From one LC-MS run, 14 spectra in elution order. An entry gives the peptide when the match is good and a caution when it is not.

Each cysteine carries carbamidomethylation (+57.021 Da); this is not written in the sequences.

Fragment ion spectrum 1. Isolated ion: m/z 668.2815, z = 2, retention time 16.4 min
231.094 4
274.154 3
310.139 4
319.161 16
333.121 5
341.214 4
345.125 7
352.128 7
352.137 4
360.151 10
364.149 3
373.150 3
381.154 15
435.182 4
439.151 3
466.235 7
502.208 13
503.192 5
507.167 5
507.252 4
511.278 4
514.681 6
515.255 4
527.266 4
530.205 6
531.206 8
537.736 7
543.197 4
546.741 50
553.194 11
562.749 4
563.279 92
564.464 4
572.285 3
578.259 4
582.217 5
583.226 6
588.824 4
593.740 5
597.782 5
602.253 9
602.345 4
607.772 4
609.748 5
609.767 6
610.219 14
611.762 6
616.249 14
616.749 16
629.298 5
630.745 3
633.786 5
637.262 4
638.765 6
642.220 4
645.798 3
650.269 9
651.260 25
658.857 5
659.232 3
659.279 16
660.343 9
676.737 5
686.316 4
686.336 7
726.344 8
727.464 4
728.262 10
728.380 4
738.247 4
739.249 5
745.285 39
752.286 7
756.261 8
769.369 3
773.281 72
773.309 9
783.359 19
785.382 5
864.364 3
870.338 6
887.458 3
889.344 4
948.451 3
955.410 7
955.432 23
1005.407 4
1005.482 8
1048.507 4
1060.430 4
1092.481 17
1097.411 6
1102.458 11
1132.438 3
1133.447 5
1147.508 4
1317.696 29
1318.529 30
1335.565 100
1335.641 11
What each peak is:
y3 +DGK: 319.161
y4 +F: 466.235
y5 +P: 563.279
y6 +Y: 726.344
y7 +G: 783.359
y9 +GD: 955.410
y10 +H: 1092.481
y10²⁺: 546.741
b3 +NEH: 381.154
b5 +GD: 553.194
b6 +G: 610.219
b7 +Y: 773.281
b8 +P: 870.338
b10 +FD: 1132.438
y10-H2O²⁺: 537.736
y11-H2O²⁺: 602.253
b7-NH3: 756.261
a7: 745.285
parent-H2O²⁺: 659.279
parent: 1335.565
First choice: NEHGDGYPFDGK
Reliability: 0.99
Modifications: none
Calculated monoisotopic mass: 1334.5527 Da
Matched intensity: 50%

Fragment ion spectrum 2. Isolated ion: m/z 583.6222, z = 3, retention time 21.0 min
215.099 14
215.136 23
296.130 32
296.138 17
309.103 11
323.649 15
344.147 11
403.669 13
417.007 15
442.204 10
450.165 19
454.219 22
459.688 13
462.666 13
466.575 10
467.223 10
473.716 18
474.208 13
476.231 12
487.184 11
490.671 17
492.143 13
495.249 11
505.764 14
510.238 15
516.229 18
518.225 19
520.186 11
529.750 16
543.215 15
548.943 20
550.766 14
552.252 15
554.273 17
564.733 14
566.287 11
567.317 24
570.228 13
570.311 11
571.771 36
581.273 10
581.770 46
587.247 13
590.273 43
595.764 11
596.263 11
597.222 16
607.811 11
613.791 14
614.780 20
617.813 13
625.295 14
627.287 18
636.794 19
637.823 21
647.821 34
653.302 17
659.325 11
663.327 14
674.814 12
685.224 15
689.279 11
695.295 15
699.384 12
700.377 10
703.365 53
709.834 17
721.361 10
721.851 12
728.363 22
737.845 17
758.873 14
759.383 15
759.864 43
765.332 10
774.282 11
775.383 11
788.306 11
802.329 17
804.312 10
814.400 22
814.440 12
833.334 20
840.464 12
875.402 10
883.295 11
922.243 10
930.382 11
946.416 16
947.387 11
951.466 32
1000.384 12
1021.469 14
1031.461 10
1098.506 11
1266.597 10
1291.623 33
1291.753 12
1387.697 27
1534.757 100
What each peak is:
y6: 699.384
y7 +D: 814.400
y8 +H: 951.466
y8²⁺: 476.231
y10²⁺ +NN: 590.273
y12²⁺ +II: 703.365
y13 +E: 1534.757
b2 +DV: 215.099
b3 +E: 344.147
b5 +II: 570.311
y5-H2O: 567.317
y8-H2O²⁺: 467.223
y10-H2O²⁺: 581.273
y10-NH3²⁺: 581.770
y11-H2O²⁺: 637.823
y12-H2O: 1387.697
y13-H2O²⁺: 758.873
y13-NH3²⁺: 759.383
First choice: DVEIINNHDNTHTVK
Reliability: 0.90
Modifications: none
Calculated monoisotopic mass: 1747.8489 Da
Matched intensity: 28%

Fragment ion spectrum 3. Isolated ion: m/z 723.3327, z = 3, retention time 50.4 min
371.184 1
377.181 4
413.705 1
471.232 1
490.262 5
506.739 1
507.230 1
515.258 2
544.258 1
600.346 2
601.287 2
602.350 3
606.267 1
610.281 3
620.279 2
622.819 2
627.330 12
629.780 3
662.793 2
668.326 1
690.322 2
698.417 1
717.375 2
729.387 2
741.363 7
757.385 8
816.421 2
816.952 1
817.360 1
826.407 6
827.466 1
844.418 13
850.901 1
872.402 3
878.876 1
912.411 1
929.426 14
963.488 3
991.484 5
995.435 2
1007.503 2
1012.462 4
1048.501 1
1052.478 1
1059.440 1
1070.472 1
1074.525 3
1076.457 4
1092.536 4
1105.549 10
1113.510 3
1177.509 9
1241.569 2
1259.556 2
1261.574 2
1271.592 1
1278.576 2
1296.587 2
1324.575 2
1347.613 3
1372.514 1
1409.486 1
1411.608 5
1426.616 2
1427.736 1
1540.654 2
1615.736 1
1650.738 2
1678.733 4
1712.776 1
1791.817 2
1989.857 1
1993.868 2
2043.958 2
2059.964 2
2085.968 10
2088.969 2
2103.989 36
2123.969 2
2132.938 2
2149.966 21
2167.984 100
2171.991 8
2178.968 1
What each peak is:
y3 +SDR: 377.181
y4 +L: 490.262
y6 +NH: 741.363
y6²⁺: 371.184
y7 +M: 872.402
y8 +G: 929.426
y9 +M[Oxidation]: 1076.457
y10 +T: 1177.509
y11 +F: 1324.575
y11²⁺: 662.793
y12 +S: 1411.608
y13 +E: 1540.654
b5: 515.258
b7 +LE: 757.385
b8 +S: 844.418
b9 +F: 991.484
b10 +T: 1092.536
b12 +M[Oxidation]G: 1296.587
b15 +MNH: 1678.733
b16 +L: 1791.817
b18 +SD: 1993.868
y9-CH4SO: 1012.462
y9-NH3: 1059.440
y10-CH4SO: 1113.510
y12-CH4SO: 1347.613
b8-H2O: 826.407
b8-H2O²⁺: 413.705
b10-H2O: 1074.525
b12-H2O: 1278.576
a7: 729.387
a8: 816.421
a9: 963.488
a15: 1650.738
parent: 2167.984
First choice: RAETGLESFTM[Oxidation]GMNHLSDR
Reliability: 0.99
Modifications: oxidation on M11
Calculated monoisotopic mass: 2166.9786 Da
Matched intensity: 58%

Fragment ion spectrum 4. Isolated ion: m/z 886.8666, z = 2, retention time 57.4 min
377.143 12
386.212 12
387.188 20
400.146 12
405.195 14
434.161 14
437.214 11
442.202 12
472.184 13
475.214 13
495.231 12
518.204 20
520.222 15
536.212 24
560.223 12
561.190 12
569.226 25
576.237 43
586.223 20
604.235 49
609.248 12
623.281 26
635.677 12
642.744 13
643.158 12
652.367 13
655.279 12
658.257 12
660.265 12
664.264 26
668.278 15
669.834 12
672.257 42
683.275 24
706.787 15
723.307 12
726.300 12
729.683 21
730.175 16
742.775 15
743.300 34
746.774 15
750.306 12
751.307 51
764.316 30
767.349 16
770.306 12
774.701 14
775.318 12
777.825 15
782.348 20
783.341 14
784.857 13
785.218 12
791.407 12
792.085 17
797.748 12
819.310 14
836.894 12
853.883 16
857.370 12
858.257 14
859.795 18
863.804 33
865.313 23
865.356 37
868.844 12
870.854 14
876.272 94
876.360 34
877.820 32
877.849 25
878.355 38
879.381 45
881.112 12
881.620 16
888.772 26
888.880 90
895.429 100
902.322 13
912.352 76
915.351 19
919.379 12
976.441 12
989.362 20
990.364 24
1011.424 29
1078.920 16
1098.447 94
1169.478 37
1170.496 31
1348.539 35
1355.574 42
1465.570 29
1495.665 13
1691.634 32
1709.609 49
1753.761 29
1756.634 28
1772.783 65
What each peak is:
y3 +FDR: 437.214
y5 +AD: 623.281
y7 +CE: 912.352
y8 +V: 1011.424
y9 +S: 1098.447
y10 +A: 1169.478
y11 +W: 1355.574
b5: 604.235
y10-H2O²⁺: 576.237
b4-H2O: 400.146
b5-H2O: 586.223
b6-NH3: 658.257
b13-H2O: 1465.570
parent-H2O²⁺: 877.849
parent-NH3²⁺: 878.355
First choice: SDQSWASVCEADFDR
Reliability: 0.99
Modifications: only the fixed ones
Calculated monoisotopic mass: 1771.7108 Da
Matched intensity: 22%

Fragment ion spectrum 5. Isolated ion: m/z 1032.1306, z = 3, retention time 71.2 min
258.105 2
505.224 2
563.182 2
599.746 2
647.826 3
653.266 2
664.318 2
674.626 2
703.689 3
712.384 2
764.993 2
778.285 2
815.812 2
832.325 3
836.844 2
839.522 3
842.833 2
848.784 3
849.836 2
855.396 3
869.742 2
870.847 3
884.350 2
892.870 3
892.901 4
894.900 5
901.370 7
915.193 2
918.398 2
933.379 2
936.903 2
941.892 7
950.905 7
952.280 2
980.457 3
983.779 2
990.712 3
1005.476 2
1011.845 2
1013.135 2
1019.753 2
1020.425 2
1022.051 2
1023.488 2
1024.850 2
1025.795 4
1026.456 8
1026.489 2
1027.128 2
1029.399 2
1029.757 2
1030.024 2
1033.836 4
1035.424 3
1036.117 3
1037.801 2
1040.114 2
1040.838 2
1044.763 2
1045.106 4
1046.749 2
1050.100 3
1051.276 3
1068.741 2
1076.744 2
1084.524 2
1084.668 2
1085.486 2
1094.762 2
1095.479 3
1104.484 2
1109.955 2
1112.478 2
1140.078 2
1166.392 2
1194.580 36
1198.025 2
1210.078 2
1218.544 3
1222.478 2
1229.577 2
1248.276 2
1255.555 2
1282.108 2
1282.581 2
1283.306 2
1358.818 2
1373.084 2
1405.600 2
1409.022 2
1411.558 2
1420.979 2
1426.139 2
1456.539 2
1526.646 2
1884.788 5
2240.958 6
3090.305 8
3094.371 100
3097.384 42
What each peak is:
y7: 855.396
y10 +PEI: 1194.580
b2 +QE: 258.105
b16²⁺: 901.370
b17²⁺ +V: 950.905
b17-H2O²⁺: 941.892
b25-NH3²⁺: 1373.084
parent-NH3³⁺: 1026.456
parent: 3094.371
First choice: QENYKPDNGM[Oxidation]TSGDFTVPEITSYGNWK
Reliability: 0.60

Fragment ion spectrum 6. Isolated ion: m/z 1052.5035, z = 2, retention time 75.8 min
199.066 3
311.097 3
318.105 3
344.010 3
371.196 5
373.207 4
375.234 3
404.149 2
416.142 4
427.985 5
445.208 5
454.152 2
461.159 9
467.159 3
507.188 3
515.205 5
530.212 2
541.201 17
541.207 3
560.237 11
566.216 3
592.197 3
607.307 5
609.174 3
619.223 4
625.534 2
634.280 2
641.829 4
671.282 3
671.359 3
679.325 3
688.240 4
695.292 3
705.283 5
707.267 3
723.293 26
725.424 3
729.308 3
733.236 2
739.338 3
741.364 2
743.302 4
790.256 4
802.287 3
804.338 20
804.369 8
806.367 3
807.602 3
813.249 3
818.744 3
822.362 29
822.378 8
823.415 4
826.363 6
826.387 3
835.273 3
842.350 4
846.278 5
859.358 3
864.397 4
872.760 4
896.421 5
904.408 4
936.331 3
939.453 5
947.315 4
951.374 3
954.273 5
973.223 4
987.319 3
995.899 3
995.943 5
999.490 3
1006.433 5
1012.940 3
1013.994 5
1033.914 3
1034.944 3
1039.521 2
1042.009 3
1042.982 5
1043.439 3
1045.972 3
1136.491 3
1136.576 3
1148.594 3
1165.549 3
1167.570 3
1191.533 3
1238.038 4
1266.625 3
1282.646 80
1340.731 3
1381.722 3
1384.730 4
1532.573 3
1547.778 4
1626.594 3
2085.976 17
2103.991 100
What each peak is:
y6: 739.338
y7 +S: 826.363
y8 +I: 939.453
y11 +PFV: 1282.646
y11²⁺: 641.829
y12 +V: 1381.722
b5: 461.159
b6 +V: 560.237
b7 +Y: 723.293
b8 +V: 822.362
b11 +PFV: 1165.549
y10-H2O: 1167.570
b7-H2O: 705.283
b8-H2O: 804.338
parent: 2103.991
First choice: SSDGNVYVPFVISNEYSAR
Reliability: 0.90
Modifications: none
Calculated monoisotopic mass: 2102.9909 Da
Matched intensity: 49%

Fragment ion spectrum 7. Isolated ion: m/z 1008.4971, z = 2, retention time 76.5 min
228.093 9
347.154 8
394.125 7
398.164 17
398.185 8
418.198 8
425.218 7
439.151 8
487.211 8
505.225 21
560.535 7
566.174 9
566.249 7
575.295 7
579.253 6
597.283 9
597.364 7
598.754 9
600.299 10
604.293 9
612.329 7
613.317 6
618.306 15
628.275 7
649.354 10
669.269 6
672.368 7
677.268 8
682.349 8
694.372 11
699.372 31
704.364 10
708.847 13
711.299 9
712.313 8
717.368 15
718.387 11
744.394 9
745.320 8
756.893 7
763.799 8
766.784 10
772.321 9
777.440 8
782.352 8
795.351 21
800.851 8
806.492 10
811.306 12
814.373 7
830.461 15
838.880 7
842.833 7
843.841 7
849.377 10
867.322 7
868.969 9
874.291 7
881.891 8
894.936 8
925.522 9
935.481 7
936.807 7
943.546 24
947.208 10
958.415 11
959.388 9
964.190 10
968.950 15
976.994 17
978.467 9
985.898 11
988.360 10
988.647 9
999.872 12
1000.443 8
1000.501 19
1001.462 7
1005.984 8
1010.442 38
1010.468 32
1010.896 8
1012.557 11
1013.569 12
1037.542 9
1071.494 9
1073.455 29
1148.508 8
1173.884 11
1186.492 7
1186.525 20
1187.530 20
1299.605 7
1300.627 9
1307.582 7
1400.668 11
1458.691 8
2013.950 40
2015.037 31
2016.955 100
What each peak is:
y7: 795.351
y8 +Y: 958.415
y9 +D: 1073.455
y10 +L: 1186.525
y11 +L: 1299.605
b4: 347.154
b6 +SA: 505.225
b7 +I: 618.306
b8 +V: 717.368
b9 +L: 830.461
b10 +L: 943.546
b3-H2O: 228.093
b6-H2O: 487.211
b7-H2O: 600.299
b8-H2O: 699.372
b10-H2O: 925.522
int DYD: 394.125
y10+i: 1187.530
First choice: SSATSAIVLLDYDM[Oxidation]DASIK
Reliability: 0.90
Modifications: oxidation on M14
Calculated monoisotopic mass: 2014.9769 Da
Matched intensity: 23%

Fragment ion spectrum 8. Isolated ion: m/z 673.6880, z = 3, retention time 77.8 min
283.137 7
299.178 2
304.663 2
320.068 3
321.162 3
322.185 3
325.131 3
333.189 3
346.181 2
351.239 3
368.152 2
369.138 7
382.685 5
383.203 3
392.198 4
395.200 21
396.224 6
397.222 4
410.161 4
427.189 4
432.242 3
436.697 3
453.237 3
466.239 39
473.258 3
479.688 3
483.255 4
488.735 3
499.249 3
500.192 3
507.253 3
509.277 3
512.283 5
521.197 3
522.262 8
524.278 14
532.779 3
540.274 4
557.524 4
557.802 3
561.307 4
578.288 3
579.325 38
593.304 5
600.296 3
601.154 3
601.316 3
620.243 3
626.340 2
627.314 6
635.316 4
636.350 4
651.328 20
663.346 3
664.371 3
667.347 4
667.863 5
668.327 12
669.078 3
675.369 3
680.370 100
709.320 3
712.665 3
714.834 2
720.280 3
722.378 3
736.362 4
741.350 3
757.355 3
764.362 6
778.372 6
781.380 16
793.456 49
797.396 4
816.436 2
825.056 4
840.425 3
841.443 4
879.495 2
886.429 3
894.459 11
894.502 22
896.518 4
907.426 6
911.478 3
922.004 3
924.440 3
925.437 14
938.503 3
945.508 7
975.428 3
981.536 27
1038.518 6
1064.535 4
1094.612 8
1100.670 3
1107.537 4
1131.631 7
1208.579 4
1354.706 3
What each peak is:
y3 +GYR: 395.200
y4 +A: 466.239
y5 +L: 579.325
y6 +T: 680.370
y7 +I: 793.456
y8 +T: 894.502
y9 +S: 981.536
y10 +L: 1094.612
b5: 427.189
b6 +I: 540.274
b7 +Q: 668.327
b9 +QE: 925.437
b10 +L: 1038.518
y6-NH3: 663.346
y12-H2O²⁺: 667.347
y12-NH3²⁺: 667.863
b5-NH3: 410.161
b6-H2O: 522.262
b8-H2O: 778.372
b9-H2O: 907.426
b11-H2O: 1107.537
b12-H2O: 1208.579
a6: 512.283
int PGQ: 283.137
int PGQI: 396.224
int IQQE: 499.249
int PGQIQ: 524.278
First choice: GSPGQIQQELSTITLAGYR
Reliability: 0.99
Modifications: none
Calculated monoisotopic mass: 2018.0433 Da
Matched intensity: 60%

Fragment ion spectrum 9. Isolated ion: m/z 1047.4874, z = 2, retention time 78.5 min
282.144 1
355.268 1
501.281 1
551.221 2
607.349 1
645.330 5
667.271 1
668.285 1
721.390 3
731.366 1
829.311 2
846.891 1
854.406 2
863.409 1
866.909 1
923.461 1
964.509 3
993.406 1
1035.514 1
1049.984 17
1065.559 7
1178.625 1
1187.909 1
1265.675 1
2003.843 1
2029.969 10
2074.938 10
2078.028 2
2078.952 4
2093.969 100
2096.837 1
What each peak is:
y5: 607.349
y6 +N: 721.390
y9 +SGV: 964.509
y10 +T: 1065.559
y11 +L: 1178.625
y12 +S: 1265.675
b5: 551.221
b7 +MM[Oxidation]: 829.311
y3-H2O: 355.268
parent: 2093.969
First choice: SYGGWMM[Oxidation]SLTSGVNSM[Oxidation]LLK
Reliability: 0.50
Next best: SYGGWM[Oxidation]MSLTSGVNSM[Oxidation]LLK [0.40]
These differ only in where the modification sits.

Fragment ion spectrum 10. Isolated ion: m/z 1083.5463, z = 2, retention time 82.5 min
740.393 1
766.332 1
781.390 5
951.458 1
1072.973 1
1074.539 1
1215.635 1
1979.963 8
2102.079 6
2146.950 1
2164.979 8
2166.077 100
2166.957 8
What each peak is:
y7: 781.390
parent-H2O²⁺: 1074.539
parent: 2166.077
First choice: KAELVCDVEELVPGFM[Oxidation]SVK
Reliability: 0.60

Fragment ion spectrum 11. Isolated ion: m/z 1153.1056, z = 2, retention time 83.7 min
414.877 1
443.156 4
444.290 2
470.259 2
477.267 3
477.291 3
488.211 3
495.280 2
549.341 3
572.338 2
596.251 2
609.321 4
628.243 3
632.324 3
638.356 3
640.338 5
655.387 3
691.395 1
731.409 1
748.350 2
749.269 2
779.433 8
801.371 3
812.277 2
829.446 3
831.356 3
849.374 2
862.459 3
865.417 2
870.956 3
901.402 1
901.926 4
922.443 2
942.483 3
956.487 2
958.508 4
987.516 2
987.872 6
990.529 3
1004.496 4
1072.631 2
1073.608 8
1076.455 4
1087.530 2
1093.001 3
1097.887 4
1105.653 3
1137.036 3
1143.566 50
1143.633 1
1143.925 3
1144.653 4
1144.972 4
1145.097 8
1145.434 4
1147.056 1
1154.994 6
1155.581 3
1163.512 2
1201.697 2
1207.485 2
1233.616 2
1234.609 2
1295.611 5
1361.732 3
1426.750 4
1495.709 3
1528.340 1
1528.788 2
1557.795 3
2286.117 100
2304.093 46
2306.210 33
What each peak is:
y5: 609.321
y7 +GL: 779.433
y15: 1557.795
y19²⁺: 958.508
b4: 477.267
b6 +IT: 691.395
b8 +GN: 862.459
b10 +GA: 990.529
b12 +DQ: 1233.616
b5-H2O: 572.338
b11-H2O: 1087.530
b12+i: 1234.609
First choice: ILYSITGNGADQPPVGLFTVDK
Reliability: 0.90
Modifications: none
Calculated monoisotopic mass: 2304.2002 Da
Matched intensity: 8%

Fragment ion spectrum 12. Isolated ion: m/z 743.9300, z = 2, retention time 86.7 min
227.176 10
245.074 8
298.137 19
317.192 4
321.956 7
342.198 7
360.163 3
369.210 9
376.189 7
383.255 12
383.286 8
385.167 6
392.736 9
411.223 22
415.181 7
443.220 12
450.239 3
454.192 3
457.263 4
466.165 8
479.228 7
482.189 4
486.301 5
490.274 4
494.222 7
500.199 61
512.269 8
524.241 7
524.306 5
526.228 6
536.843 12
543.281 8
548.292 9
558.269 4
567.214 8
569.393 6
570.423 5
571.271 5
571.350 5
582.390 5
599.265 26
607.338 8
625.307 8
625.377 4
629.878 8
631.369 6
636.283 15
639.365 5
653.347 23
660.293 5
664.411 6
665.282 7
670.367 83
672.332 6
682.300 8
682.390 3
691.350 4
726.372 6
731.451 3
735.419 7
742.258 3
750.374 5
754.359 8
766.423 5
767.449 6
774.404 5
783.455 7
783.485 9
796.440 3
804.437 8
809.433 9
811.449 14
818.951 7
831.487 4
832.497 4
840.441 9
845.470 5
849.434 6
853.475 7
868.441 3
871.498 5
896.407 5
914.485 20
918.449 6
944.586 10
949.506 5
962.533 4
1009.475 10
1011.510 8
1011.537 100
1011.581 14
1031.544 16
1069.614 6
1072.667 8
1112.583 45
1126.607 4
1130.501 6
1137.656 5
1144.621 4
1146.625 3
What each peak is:
y5: 569.393
y7 +FD: 831.487
y8 +I: 944.586
y9 +K: 1072.667
y9²⁺: 536.843
y11²⁺ +AD: 629.878
b4: 415.181
b5 +K: 543.281
b8 +IFD: 918.449
b9 +L: 1031.544
b10 +L: 1144.621
b10-H2O: 1126.607
parent-NH3²⁺: 735.419
First choice: LDADKIFDLLPVK
Reliability: 0.90
Modifications: none
Calculated monoisotopic mass: 1485.8443 Da
Matched intensity: 10%

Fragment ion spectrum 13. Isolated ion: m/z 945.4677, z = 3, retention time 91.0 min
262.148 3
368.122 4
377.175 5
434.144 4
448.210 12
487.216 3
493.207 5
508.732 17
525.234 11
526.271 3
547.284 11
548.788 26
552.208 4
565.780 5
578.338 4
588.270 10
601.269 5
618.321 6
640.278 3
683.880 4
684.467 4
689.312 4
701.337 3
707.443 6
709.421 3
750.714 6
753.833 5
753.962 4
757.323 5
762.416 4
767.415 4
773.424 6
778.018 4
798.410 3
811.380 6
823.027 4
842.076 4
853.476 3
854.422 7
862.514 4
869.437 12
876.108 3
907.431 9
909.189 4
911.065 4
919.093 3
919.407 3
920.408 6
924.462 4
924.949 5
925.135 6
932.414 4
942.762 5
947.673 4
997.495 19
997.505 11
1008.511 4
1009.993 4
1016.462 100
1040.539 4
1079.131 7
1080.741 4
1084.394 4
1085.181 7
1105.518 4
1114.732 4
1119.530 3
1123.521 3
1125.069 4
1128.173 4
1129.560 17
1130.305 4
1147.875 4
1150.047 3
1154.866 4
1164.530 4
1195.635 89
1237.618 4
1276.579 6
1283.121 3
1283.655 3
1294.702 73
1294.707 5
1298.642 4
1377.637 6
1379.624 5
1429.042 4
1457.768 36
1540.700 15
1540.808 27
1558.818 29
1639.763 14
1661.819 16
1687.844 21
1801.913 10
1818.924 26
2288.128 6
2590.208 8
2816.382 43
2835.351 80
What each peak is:
y2 +SR: 262.148
y3 +D: 377.175
y4 +A: 448.210
y5 +V: 547.284
y6 +A: 618.321
y9 +DGE: 919.407
y10 +P: 1016.462
y10²⁺: 508.732
y11 +L: 1129.560
y12 +M[Oxidation]: 1276.579
y13 +T: 1377.637
y13²⁺: 689.312
y14 +Y: 1540.700
y15 +V: 1639.763
b4: 487.216
b5 +T: 588.270
b7 +PL: 798.410
b8 +A: 869.437
b9 +Q: 997.505
b11 +VV: 1195.635
b12 +V: 1294.707
b13 +Y: 1457.768
b14 +T: 1558.818
b16 +M[Oxidation]L: 1818.924
b21: 2288.128
y15-H2O²⁺: 811.380
y19-H2O²⁺: 1009.993
b14-H2O: 1540.808
b15-H2O: 1687.844
b16-NH3: 1801.913
int YTM[Oxidation]L: 525.234
First choice: M[Oxidation]PELTPLAQVVVYTM[Oxidation]LPDGEAVADSR
Reliability: 0.99
Modifications: oxidation on M1 and oxidation on M15
Calculated monoisotopic mass: 2833.3878 Da
Matched intensity: 50%

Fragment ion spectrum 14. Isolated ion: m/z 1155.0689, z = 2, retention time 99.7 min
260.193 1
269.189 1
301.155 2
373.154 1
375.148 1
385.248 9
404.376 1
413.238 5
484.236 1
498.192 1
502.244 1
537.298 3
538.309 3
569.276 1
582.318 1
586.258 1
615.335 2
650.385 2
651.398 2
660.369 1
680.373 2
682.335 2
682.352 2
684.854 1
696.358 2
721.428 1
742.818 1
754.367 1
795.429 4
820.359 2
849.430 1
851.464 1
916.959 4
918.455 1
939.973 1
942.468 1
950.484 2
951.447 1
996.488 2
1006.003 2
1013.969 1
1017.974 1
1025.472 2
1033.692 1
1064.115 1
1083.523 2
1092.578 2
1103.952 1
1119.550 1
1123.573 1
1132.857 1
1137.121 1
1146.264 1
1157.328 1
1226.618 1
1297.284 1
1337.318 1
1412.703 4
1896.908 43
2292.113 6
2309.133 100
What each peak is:
y2 +LK: 260.193
y4 +NY: 537.298
y5 +I: 650.385
y6 +A: 721.428
y9 +LEE: 1092.578
y16: 1896.908
y19²⁺ +IDI: 1119.550
b4: 413.238
b7 +PGE: 696.358
b8 +V: 795.429
b9 +M[Oxidation]: 942.468
y17-H2O²⁺: 996.488
parent: 2309.133
First choice: AIDIPGEVM[Oxidation]QM[Oxidation]LEEAINYLK
Reliability: 0.99
Modifications: oxidation on M9 and oxidation on M11
Calculated monoisotopic mass: 2308.1331 Da
Matched intensity: 66%

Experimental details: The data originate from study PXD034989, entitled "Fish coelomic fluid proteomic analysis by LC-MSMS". The study characterises the proteome of rainbow trout coelomic fluid and looks for proteins that explain why salmonid eggs stay viable after ovulation. Coelomic fluid from three salmonid species was compared with ovarian fluid from non-salmonid fishes. Rainbow trout coelomic fluid was also fractionated by gel filtration and anion exchange, and the fractions that preserved egg viability were analysed. Proteins were digested with trypsin. Instrument | timsTOF Pro.